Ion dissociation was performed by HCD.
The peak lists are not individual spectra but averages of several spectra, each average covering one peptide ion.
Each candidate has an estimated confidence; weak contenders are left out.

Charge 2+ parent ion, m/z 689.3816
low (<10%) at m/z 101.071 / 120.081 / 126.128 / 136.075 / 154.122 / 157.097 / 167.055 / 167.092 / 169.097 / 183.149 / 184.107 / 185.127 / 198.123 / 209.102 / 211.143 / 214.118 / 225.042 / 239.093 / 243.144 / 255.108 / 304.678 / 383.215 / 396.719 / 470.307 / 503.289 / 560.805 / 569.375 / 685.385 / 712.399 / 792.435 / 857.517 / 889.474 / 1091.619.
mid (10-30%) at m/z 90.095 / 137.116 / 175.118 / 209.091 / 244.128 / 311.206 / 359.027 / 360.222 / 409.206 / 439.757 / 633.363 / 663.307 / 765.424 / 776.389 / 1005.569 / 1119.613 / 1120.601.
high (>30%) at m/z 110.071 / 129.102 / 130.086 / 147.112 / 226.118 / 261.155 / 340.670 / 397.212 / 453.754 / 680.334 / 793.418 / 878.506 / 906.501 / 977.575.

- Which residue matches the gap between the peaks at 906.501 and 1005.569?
  The gap equals 99.068 and corresponds to valine (V), which has a residue mass of 99.068.

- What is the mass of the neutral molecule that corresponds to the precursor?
  M = (m/z − 1.00728) × 2 = 1376.749 Da.

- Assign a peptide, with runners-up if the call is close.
  #1 KPM(ox)VLLDRDFK	98%

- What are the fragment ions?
  - 147.112: y1
- 409.206: y3
- 680.334: y5
- 340.670: y5^2
- 793.418: y6
- 397.212: y6^2
- 906.501: y7
- 453.754: y7^2
- 1005.569: y8
- 503.289: y8^2
- 129.102: y1-H2O
- 130.086: y1-NH3
- 663.307: y5-NH3
- 776.389: y6-NH3
- 889.474: y7-NH3
- 120.081: immonium F

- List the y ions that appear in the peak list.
  y1, y3, y5, y6, y7 and y8.

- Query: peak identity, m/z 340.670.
  The peak at m/z 340.670 is the ion y5^2, which here means the last 5 residues (DRDFK), charge 2+.